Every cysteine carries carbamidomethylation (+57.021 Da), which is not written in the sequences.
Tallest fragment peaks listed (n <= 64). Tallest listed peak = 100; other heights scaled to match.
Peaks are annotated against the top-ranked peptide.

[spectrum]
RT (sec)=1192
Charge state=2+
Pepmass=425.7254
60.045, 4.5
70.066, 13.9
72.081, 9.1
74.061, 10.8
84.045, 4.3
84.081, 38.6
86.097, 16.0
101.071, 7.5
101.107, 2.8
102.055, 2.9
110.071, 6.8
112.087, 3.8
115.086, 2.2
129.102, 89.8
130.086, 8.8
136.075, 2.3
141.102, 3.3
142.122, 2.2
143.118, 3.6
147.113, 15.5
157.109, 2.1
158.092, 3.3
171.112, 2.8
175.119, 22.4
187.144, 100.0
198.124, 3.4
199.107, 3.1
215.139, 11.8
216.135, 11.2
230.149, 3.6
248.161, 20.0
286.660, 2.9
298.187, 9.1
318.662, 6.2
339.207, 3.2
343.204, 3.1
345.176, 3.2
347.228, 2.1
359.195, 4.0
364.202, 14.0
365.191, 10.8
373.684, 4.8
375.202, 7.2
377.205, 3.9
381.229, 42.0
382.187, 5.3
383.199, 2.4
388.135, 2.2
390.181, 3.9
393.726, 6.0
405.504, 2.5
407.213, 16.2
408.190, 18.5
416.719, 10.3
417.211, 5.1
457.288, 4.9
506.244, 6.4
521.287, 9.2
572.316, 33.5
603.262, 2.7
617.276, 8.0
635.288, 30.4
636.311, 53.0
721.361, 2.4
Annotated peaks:
* 175.12 = y1 +R
* 521.29 = y4 +AM(ox)K
* 636.31 = y5 +D
* 318.66 = y5^2
* 375.20 = y6^2 +I
* 215.14 = b2 +TI
* 157.11 = y1-18
* 158.09 = y1-17
* 457.29 = y4-64
* 572.32 = y5-64
* 286.66 = y5-64^2
* 343.20 = y6-64^2
* 74.06 = a1
* 187.14 = a2
* 393.73 = precursor-64^2
* 416.72 = precursor-18^2
* 417.21 = precursor-17^2
* 84.08 = Imm-K-17
* 86.10 = Imm-L/I
* 101.11 = Imm-K
* 112.09 = Imm-R-17
Ranking:
#1 TIDAM(ox)KR (confidence 70%)
#2 LTDLCTK (confidence 5%)
The fragments do not clearly separate these candidates.
Neutral mass: 849.436 Da

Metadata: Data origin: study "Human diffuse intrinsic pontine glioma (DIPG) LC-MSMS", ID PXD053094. Source organism: Homo sapiens. The sample: material: anti-Flag immunoprecipitate from whole-cell lysate; extract: Flag affinity pull-down, SDS-PAGE gel bands. Digested with trypsin. Instrument: Q Exactive HF; fragmentation: HCD.